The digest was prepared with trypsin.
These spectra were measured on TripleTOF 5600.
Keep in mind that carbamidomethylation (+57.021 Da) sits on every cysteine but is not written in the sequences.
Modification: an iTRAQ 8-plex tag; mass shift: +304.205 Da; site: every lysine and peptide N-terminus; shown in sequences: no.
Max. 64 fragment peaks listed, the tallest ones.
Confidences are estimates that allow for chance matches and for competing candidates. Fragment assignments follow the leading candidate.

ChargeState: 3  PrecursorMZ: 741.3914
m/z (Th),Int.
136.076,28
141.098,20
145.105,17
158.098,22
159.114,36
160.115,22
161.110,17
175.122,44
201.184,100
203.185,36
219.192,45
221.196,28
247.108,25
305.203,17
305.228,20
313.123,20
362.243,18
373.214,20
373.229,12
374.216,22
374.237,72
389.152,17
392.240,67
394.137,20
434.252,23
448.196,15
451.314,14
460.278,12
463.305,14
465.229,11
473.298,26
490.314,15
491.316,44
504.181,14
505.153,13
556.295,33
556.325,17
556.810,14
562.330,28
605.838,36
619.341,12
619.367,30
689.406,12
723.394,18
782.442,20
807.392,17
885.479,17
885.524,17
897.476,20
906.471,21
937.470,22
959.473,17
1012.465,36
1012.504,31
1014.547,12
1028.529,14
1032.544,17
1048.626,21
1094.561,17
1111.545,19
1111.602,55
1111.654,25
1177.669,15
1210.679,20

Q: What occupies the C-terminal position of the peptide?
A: Arginine, R.

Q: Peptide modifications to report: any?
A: No, there is none to report.

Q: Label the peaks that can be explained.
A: y1 (175.122) | y4 (885.524) | y5 (1014.547) | y6 (1111.602) | y7 (1210.679) | y7++ (605.838) | b1 (392.240) | b2 (491.316) | b3 (619.367) | b4 (782.442) | b5 (897.476) | b6 (1012.504) | b7 (1111.545) | y4-H2O++ (434.252) | y6-NH3 (1094.561) | b2-H2O (473.298) | imm. Y (136.076)

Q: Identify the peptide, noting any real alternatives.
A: SVQYDDVPEYKDR [99%]

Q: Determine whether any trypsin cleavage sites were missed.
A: The sequence shows 1: after K11.